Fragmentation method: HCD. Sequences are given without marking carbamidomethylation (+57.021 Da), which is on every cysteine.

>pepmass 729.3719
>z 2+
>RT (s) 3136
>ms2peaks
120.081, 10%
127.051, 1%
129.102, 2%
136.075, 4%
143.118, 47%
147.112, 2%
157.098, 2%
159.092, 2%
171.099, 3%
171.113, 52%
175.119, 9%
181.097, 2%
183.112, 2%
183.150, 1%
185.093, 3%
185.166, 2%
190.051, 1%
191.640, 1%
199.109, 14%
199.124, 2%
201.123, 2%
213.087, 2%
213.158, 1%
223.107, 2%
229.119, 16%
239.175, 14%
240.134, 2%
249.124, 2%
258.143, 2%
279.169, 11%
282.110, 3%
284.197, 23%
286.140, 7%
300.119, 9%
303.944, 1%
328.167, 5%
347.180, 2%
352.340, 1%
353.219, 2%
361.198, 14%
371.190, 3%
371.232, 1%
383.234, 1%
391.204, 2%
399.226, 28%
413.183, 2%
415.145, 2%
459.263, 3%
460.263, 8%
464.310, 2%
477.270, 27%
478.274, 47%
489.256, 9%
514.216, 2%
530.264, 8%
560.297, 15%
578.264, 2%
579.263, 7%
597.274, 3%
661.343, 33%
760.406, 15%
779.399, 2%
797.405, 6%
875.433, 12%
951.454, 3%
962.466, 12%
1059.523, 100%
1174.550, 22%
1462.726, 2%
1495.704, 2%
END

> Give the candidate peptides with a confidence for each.
GLLDPSDVTAQWR - 0.99

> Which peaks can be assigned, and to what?
143.118: a2 | 157.098: internal-PS-CO | 159.092: imm(W) | 171.113: b2 | 175.119: y1 | 183.112: internal-VT-H2O | 185.093: internal-PS | 201.123: internal-VT | 213.087: internal-DP | 229.119: internal-LD | 282.110: internal-DPS-H2O | 284.197: b3 | 300.119: internal-DPS | 361.198: y2 | 371.232: a4 | 399.226: b4 | 415.145: internal-DPSD | 489.256: y3 | 530.264: y9++ | 560.297: y4 | 579.263: y10-NH3++ | 661.343: y5 | 760.406: y6 | 779.399: b8-H2O | 797.405: b8 | 875.433: y7 | 962.466: y8 | 1059.523: y9 | 1174.550: y10